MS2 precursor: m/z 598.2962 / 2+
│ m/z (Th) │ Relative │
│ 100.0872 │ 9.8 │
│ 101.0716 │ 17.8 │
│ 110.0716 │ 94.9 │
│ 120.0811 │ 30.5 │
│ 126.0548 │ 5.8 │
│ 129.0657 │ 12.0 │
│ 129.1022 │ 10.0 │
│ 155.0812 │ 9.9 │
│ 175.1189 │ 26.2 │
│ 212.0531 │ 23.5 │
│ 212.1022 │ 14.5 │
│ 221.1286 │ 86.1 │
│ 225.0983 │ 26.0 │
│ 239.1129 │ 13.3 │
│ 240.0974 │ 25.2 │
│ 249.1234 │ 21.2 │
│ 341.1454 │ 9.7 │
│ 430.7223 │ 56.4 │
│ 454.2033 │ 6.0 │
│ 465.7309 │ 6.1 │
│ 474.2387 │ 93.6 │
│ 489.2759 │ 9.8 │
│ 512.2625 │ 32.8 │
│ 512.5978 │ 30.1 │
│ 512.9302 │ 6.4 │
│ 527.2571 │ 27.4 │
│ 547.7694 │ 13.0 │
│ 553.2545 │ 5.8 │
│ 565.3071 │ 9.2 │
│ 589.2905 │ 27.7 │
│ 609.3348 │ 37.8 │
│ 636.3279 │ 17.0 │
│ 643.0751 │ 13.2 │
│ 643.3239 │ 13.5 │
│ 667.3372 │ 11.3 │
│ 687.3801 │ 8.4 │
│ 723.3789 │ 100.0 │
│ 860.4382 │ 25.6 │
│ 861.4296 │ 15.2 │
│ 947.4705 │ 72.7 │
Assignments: y1 +R = 175.1189, y5 = 609.3348, y6 +N = 723.3789, y7 +H = 860.4382, y7++ = 430.7223, y8 +S = 947.4705, y8++ = 474.2387, y9++ +F = 547.7694, b2 +TF = 249.1234, a2 = 221.1286, parent-H2O++ = 589.2905, int(SH) = 225.0983, imm. H = 110.0716, imm. F = 120.0811
Interpretation: TFSHNSSLFR, secure, 99%
Chemical formula: C53H78N16O16; Protein match: RB-associated KRAB zinc finger protein (RBAK, Q9NYW8); Protein positions: 575-584; Precursor neutral mass: 1194.578 Da

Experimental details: Species sampled: Homo sapiens. Deep site-specific mapping of SUMO2/3 acceptor lysines in human U2OS cells using a lysine-deficient (K0) SUMO enrichment strategy, with analysis of co-modification by phosphorylation and other PTMs. Replicate preparations in several series were analysed both unfractionated and as peptide fractions. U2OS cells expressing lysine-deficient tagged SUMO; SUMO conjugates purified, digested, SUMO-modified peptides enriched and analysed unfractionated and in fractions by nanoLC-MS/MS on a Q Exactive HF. Conditions of this sample: strain: U2OS; material: cells; method: Q Exactive HF. Digest: trypsin. Acquired with HCD fragmentation.